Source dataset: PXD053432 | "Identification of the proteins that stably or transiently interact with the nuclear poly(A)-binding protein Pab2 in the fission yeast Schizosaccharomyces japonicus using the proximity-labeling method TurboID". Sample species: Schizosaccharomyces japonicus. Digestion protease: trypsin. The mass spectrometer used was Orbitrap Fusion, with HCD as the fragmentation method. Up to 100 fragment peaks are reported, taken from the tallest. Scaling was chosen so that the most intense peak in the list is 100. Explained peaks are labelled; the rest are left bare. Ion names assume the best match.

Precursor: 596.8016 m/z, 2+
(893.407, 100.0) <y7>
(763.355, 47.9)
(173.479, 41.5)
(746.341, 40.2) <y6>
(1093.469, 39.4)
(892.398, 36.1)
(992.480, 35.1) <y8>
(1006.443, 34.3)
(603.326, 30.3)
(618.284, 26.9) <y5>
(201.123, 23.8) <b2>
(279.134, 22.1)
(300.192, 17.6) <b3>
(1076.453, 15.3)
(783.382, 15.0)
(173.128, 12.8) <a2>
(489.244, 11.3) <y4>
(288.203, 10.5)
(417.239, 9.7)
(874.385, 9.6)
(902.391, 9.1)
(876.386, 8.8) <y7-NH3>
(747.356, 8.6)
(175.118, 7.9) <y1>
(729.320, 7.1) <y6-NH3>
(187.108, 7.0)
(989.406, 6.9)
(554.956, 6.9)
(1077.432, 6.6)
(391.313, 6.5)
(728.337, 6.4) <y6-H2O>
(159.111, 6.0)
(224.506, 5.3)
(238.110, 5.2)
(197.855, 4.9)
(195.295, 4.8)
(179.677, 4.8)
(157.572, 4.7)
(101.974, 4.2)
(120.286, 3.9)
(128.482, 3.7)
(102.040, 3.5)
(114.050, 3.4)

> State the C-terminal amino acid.
R, arginine.

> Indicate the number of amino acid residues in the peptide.
A total of 10 residues.

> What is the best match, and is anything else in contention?
SLVFQEAENR, 0.99
Looks chimeric with: VSNEC[Carbamidomethyl]WEIR [z=2] - b2 187.11, y2 288.20, y4 603.33, y5 763.36, y6 892.40, y7 1006.44, y8 1093.47